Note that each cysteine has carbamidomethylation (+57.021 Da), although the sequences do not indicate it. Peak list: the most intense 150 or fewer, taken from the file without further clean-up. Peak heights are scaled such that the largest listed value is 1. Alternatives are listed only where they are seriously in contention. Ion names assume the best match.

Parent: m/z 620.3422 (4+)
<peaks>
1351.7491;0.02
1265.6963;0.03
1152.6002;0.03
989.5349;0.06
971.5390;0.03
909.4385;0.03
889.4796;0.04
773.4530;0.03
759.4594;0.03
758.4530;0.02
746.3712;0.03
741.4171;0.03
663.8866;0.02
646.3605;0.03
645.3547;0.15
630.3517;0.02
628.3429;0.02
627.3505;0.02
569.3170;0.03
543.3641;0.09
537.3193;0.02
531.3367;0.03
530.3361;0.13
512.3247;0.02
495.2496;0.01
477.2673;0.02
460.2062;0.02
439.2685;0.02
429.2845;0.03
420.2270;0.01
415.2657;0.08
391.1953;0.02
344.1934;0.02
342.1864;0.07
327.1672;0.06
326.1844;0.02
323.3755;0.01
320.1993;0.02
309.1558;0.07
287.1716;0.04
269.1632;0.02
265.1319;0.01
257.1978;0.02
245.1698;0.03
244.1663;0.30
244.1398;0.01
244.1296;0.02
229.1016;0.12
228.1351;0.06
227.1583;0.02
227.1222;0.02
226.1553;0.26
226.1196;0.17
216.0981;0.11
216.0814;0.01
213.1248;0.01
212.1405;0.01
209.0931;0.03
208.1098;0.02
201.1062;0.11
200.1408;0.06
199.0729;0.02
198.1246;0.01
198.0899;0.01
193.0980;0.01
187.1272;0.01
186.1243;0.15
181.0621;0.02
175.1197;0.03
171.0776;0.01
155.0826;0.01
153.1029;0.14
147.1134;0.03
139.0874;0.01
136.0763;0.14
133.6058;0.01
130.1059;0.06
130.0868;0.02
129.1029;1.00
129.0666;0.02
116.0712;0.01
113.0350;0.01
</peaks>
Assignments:
  147.1134 y1
  244.1663 y2
  429.2845 y4
  530.3361 y5
  645.3547 y6
  773.4530 y7
  989.5349 y9
  1152.6002 y10
  1265.6963 y11
  216.0981 b2
  344.1934 b3
  287.1716 b5++
  630.3517 b6
  758.4530 b7
  663.8866 b12++
  129.1029 y1-H2O
  130.0868 y1-NH3
  226.1553 y2-H2O
  512.3247 y5-H2O
  627.3505 y6-H2O
  628.3429 y6-NH3
  198.0899 b2-H2O
  199.0729 b2-NH3
  326.1844 b3-H2O
  327.1672 b3-NH3
  228.1351 b4-NH3++
  741.4171 b7-NH3
  342.1864 PMI internal
  415.2657 KKTG internal
  460.2062 TDKD internal
  569.3170 PMINL internal
  136.0763 imm Y
  130.1059 y1-H2O M+1
  227.1583 y2-H2O M+1
  245.1698 y2 M+1
  531.3367 y5 M+1
  646.3605 y6 M+1
Match: TNKKTGKPMINLYTDKDTGKPK (firm)
Molecular formula: C108H184N30O34S
Calculated monoisotopic mass: 2477.3312 Da
Protein's organism: Homo sapiens
Neutral mass: 2477.340 Da

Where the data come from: The sample originates from Homo sapiens. Digestion of the proteins employed trypsin. Fragmentation technique: HCD.